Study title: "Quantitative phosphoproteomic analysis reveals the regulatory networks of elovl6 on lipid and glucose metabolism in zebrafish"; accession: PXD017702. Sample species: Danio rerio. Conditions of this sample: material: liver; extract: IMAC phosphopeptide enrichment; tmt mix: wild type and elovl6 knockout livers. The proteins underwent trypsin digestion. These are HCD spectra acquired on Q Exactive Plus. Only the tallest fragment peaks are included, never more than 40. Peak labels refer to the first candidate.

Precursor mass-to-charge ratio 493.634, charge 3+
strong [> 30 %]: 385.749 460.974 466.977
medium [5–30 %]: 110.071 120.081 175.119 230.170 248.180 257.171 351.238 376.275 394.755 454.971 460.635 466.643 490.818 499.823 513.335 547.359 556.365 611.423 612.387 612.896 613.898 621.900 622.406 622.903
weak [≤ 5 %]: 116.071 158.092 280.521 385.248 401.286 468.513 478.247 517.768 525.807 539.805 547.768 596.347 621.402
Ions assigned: 158.092 = y_1-17, 175.119 = y_1, 230.170 = tag ion, 351.238 = b_2(2+), 385.749 = b_3-98(2+), 401.286 = y_3, 460.974 = prec-98(3+), 490.818 = b_5-98(2+), 539.805 = b_5(2+), 547.359 = b_6-98(2+), 596.347 = b_6(2+), 611.423 = y_5
Leading candidate: [+229.1629]-NK[+229.1629]S[+79.9663]PILLR (0.99)
Molecular formula: C58[13C]8H118N15[15N]2O18P
Explained intensity: 40%
Backbone bonds with an ion: 5 of 7
Protein: TATA box-binding protein-associated factor RNA polymerase I subunit C (taf1c, A0A8M1RRS6)
Neutral mass: 1477.880 Da
Order taken from the database: N1-K2, P4-I5